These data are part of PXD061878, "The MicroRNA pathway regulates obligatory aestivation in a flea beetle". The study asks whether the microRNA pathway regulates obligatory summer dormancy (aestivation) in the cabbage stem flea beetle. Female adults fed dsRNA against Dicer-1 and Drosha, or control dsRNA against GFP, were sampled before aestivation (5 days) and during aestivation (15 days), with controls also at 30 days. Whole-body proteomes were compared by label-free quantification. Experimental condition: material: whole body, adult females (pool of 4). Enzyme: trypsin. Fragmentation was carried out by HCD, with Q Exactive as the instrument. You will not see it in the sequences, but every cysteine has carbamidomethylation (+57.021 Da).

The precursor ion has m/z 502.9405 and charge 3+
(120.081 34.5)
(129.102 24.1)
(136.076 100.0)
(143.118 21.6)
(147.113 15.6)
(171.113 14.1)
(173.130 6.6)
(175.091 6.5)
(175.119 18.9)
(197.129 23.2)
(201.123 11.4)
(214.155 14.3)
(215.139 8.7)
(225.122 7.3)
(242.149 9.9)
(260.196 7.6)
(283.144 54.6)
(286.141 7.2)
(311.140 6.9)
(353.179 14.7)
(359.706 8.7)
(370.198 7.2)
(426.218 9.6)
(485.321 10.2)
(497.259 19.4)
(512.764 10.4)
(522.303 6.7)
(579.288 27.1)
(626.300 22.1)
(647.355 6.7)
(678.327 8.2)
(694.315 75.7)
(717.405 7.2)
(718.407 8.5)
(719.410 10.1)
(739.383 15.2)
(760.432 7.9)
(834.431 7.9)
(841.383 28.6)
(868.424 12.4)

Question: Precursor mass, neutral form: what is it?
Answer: 1505.800 Da, found by subtracting 1.00728 from the m/z and multiplying the difference by 3.

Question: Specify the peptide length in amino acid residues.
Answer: Number of residues: 13.

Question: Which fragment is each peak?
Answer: 175.119 -> y1 +R, 426.218 -> y3 +NH, 497.259 -> y4 +A, 626.300 -> y5 +E, 739.383 -> y6 +L, 370.198 -> y6(2+), 868.424 -> y7 +E, 512.764 -> y9(2+) +GV, 242.149 -> b2 +QL, 225.122 -> b2-NH3, 353.179 -> b3-NH3, 522.303 -> b5-H2O, 214.155 -> a2, 286.141 -> int. GVE

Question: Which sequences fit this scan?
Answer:
  QLQIGVELEANHR: confident

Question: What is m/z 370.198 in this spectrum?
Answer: mz=370.198; ion=y6(2+); description=the last 6 residues (LEANHR), charge 2+

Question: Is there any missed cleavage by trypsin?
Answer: No missed cleavages.

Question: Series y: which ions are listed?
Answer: y1, y3, y4, y5, y6, y7 and y9.